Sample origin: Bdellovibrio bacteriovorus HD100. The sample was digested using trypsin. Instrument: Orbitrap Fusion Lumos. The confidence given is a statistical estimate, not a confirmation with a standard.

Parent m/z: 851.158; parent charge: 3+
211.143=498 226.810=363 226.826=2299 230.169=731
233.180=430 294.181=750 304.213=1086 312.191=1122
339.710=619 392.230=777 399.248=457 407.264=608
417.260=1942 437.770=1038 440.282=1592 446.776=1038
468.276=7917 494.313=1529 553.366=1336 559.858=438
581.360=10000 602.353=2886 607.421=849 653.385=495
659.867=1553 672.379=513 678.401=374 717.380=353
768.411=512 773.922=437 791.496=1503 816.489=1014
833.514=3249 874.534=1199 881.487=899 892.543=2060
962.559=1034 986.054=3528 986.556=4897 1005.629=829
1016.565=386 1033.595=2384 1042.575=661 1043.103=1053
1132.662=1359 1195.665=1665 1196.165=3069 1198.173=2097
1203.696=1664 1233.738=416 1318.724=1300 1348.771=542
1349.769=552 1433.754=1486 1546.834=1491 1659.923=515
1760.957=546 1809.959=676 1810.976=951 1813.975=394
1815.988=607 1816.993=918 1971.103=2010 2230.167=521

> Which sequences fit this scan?
[TMTpro]-YIPLTILDDAVAEPEK[TMTpro]R, almost certain

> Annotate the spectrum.
581.360	b2
468.276	b1
986.556	y15^2 13C
986.054	y15^2
833.514	y4
602.353	y8^2
1033.595	y6
892.543	b5
1971.103	y15
417.260	y4^2
1203.696	y8
440.282	a1
659.867	y9^2
791.496	b4
1546.834	y11
1433.754	y10
1132.662	y7
553.366	a2
1318.724	y9
874.534	b5-18
312.191	internal PLT
304.213	y2^2
962.559	y5
816.489	y4-17
1816.993	b14 13C
607.421	y2
1005.629	b6
294.181	internal PLT-18
1815.988	b14
1349.769	b9 13C
1760.957	y13
1348.771	b9
1659.923	y12
211.143	internal IP
653.385	internal PLTILD
773.922	y11^2
1233.738	b8
1016.565	y6-17
717.380	y10^2

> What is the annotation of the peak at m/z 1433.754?
Assignment for m/z 1433.754: y10, i.e. the last 10 residues (DDAVAEPEKR), charge 1+.